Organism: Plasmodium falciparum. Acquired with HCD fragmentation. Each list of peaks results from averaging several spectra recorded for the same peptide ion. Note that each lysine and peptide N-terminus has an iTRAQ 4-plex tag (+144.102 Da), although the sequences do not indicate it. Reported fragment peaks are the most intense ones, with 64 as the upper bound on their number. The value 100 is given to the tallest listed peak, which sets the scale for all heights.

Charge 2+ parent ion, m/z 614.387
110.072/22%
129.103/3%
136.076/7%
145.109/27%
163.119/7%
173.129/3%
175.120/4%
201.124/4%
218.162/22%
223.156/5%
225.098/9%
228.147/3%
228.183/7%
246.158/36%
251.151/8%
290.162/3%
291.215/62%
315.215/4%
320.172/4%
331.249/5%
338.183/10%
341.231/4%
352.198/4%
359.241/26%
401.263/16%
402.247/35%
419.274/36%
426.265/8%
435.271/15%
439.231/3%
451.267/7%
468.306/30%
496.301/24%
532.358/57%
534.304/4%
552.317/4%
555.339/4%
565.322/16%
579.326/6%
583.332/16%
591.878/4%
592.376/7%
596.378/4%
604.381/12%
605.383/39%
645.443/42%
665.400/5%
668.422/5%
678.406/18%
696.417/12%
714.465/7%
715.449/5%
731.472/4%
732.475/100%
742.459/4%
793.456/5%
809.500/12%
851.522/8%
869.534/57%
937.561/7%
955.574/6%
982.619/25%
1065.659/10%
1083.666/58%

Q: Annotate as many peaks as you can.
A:
291.215  y1 +K
419.274  y2 +Q
532.358  y3 +L
645.443  y4 +L
732.475  y5 +S
869.534  y6 +H
435.271  y6++
982.619  y7 +L
246.158  b1 +T
359.241  b2 +L
496.301  b3 +H
583.332  b4 +S
696.417  b5 +L
809.500  b6 +L
937.561  b7 +Q
401.263  y2-H2O
402.247  y2-NH3
714.465  y5-H2O
715.449  y5-NH3
851.522  y6-H2O
426.265  y6-H2O++
341.231  b2-H2O
565.322  b4-H2O
678.406  b5-H2O
218.162  a1
331.249  a2
468.306  a3
555.339  a4
668.422  a5
605.383  precursor-H2O++
173.129  internal SL-CO
201.124  internal SL
223.156  internal LH-CO
225.098  internal HS
251.151  internal LH
320.172  internal LHS-H2O
338.183  internal LHS
451.267  internal LHSL
110.072  imm(H)
145.109  tag ion

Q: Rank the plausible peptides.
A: TLHSLLQK
Assignment confidence: almost certain

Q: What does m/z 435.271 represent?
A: Ion: y6++. m/z: 435.271. Corresponds to the last 6 residues (HSLLQK), charge 2+.

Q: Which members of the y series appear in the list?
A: y1, y2, y3, y4, y5, y6 and y7.

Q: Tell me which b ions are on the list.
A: b1, b2, b3, b4, b5, b6 and b7.